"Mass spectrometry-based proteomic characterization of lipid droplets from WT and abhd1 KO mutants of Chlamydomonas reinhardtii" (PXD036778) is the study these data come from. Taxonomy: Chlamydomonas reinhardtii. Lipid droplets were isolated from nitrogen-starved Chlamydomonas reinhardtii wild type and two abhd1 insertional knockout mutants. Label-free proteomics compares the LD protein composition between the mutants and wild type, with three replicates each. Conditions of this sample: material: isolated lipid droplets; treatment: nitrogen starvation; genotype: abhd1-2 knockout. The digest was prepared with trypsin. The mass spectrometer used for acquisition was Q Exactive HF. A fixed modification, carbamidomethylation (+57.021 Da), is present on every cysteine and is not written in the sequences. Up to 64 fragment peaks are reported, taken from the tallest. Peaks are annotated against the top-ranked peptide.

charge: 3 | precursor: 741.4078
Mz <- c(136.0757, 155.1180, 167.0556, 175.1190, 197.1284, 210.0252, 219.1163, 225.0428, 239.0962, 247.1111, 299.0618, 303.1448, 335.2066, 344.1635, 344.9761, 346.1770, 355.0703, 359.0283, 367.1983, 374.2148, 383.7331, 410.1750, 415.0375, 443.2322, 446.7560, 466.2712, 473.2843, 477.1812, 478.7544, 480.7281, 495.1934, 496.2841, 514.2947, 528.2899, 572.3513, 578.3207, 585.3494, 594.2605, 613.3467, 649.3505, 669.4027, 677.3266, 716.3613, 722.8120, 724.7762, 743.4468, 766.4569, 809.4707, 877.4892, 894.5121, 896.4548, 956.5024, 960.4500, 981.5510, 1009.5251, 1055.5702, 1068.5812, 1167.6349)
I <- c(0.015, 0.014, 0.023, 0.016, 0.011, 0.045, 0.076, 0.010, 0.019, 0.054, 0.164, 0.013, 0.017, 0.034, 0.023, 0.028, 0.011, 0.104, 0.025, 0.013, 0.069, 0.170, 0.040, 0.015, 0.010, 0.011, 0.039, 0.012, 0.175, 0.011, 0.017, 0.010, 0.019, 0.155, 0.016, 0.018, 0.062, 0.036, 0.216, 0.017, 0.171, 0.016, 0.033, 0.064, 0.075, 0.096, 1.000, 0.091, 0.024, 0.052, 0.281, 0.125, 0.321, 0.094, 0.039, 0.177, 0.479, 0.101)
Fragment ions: 136.0757 [imm(Y)], 175.1190 [y1], 197.1284 [internal PV], 219.1163 [internal VM[Oxidation]-CO], 247.1111 [internal VM[Oxidation]], 303.1448 [b2-NH3], 335.2066 [y6(2+)], 344.1635 [internal PVM[Oxidation]], 346.1770 [internal VM[Oxidation]V], 374.2148 [y3], 383.7331 [y7(2+)], 443.2322 [internal VPVM[Oxidation]], 473.2843 [y4], 478.7544 [b8(2+)], 528.2899 [b9(2+)], 572.3513 [y5], 585.3494 [a5], 613.3467 [b5], 669.4027 [y6], 766.4569 [y7], 809.4707 [b7], 877.4892 [y8-NH3], 894.5121 [y8], 956.5024 [b8], 981.5510 [y9], 1055.5702 [b9], 1068.5812 [y10]
Peptide candidates:
* YRPPVPVM[Oxidation]VVSSQPPVVAQR (confidence 99%)
Mods: oxidation on M8; Calculated monoisotopic mass: 2221.2041 Da; Matched intensity: 64%; Cleavages seen: 13 of 19; Order not fixed by the main ion series: Y1-V5, P6-V7, A18-Q19